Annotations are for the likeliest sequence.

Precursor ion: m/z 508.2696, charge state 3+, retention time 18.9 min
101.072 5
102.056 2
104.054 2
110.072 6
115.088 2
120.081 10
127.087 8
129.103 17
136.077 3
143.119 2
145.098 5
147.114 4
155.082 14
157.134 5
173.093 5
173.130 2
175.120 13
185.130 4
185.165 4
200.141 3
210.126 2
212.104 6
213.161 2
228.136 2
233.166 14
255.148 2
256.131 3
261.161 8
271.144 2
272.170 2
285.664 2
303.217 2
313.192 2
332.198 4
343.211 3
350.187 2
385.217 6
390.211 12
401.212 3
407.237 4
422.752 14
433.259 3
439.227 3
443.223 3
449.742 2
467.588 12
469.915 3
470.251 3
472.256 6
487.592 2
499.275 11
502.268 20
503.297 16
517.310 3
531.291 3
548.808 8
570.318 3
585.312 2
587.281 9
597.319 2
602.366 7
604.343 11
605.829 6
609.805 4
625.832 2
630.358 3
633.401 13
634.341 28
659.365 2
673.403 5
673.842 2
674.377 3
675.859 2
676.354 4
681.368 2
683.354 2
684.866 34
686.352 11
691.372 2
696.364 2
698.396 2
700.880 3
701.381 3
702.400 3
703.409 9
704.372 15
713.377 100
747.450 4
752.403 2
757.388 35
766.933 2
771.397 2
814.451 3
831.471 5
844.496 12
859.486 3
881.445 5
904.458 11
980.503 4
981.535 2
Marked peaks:
175.120  y1 +R
443.223  y3 +HM
698.396  y5 +VR
385.217  y6++ +A
449.742  y7++ +E
499.275  y8++ +V
548.808  y9++ +V
605.829  y10++ +N
634.341  y11++ +G
684.866  y12++ +T
713.377  y13++ +G
155.082  b2 +PG
256.131  b3 +T
681.368  y5-NH3
752.403  y6-NH3
881.445  y7-NH3
980.503  y8-NH3
597.319  y10-NH3++
625.832  y11-NH3++
675.859  y12-H2O++
676.354  y12-NH3++
704.372  y13-H2O++
127.087  a2
228.136  a3
502.268  p-H2O+++
102.056  imm. E
104.054  imm. M
110.072  imm. H
Candidate: PGTGNVVEAVRHMR
Match confidence: 99%
Alternatives: none
PTMs: none
Chemical formula: C63H107N23O19S
Mass error: +2.3 ppm
Explained intensity: 44%
Cleavages seen: 11 of 13
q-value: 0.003
Observed mass: 1521.787 Da
Specificity: one end was not made by the enzyme

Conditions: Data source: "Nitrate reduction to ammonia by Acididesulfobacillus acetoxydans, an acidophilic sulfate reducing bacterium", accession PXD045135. Sample source (organism): Acididesulfobacillus acetoxydans. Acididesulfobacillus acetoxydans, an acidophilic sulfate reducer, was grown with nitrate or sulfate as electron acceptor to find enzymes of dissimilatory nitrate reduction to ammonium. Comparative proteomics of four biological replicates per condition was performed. Sample conditions: strain: DSM 29876; material: cells; medium: anoxic basal medium with glycerol and yeast extract; time: mid-exponential phase; treatment: sulfate as electron acceptor (20 mM sulfate). The sample was digested using trypsin. The measurements used Orbitrap Exploris 480 as the mass spectrometer and HCD for fragmentation.